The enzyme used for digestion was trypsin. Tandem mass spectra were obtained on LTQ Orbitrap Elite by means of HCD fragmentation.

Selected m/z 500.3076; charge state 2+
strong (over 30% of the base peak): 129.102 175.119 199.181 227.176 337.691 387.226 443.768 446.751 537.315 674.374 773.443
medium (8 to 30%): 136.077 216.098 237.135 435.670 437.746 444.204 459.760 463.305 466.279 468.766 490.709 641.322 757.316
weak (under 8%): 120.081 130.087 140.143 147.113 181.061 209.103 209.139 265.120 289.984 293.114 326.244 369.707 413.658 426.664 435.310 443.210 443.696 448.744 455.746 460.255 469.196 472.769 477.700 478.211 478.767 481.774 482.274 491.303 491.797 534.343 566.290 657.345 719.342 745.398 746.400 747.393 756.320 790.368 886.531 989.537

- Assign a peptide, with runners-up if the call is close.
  {"LLVHAYKR": "almost certain, 99%"}

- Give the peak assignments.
  136.077 immonium Y; 175.119 y1; 199.181 a2; 209.103 int(HA); 209.139 int(VH-28); 227.176 b2; 237.135 int(VH); 326.244 b3; 337.691 y5^2; 387.226 y6^2; 435.310 a4; 443.768 y7^2; 463.305 b4; 466.279 y3; 491.303 parent-18^2; 491.797 parent-17^2; 534.343 b5; 537.315 y4; 657.345 y5-17; 674.374 y5; 773.443 y6; 886.531 y7

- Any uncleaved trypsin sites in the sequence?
  1 altogether: after K7.

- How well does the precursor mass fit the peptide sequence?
  The theoretical value, m/z 500.3085, yields a relative error of -1.9 ppm.